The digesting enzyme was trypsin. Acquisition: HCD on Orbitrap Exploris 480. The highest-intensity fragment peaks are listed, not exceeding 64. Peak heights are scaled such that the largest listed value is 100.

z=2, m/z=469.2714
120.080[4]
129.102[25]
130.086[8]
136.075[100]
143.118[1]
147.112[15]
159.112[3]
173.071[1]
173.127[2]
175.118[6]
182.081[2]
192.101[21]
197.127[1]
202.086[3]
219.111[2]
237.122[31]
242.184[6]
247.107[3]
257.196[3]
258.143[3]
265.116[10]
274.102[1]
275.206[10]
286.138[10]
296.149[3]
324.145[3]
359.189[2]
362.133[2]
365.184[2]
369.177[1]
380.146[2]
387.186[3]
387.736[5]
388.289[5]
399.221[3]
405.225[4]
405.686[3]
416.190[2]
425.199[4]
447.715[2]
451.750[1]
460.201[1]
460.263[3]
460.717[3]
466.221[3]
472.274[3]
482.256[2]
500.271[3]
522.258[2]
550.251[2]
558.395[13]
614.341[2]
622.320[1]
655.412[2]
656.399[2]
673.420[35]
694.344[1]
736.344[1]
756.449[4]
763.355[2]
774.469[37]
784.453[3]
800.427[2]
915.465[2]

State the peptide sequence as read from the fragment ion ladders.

The precursor is at m/z 469.2714, its charge is 2+, and its neutral mass is 936.528 Da.

Series: y; read from: C-terminus; start: water plus a proton (19.018):
y1 147.112: +128.094 = K
y2 275.206: +128.094 = K
y3 388.289: +113.083 = L/I
y5 558.395: +170.106 = possibly A + V, or G + L/I
y6 673.420: +115.025 = D
y7 774.469: +101.049 = T
Mass difference, last y ion to MH+: 163.07 = Y

b fragments, read from the N-terminus, starting with one proton (1.007):
b2 265.116: +264.109 = possibly T + Y
b3 380.146: +115.030 = D
b5 550.251: +170.105 = possibly A + V, or G + L/I
What is left from the last b ion to MH+ less water: 369.27 = residues not identified by this step

Reading, N- to C-terminus: YTD[gap 170.105]LKK (unresolved stretches are given as masses). L is written for L/I.

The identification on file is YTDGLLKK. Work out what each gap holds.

Gap 170.105 -> GL (170.106)
Its calculated mass is 936.528 Da, and the precursor gives 936.528.

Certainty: 99%
Peak identities: 129.102 is y1-H2O | 130.086 is y1-NH3 | 136.075 is Imm-Y | 147.112 is y1 | 237.122 is a2 | 242.184 is int LK | 247.107 is b2-H2O | 257.196 is y2-H2O | 265.116 is b2 | 274.102 is int TDG | 275.206 is y2 | 286.138 is int DGL | 362.133 is b3-H2O | 380.146 is b3 | 387.186 is int TDGL | 387.736 is y7++ | 388.289 is y3 | 399.221 is int DGLL | 460.263 is p-H2O++ | 550.251 is b5 | 558.395 is y5 | 655.412 is y6-H2O | 656.399 is y6-NH3 | 673.420 is y6 | 774.469 is y7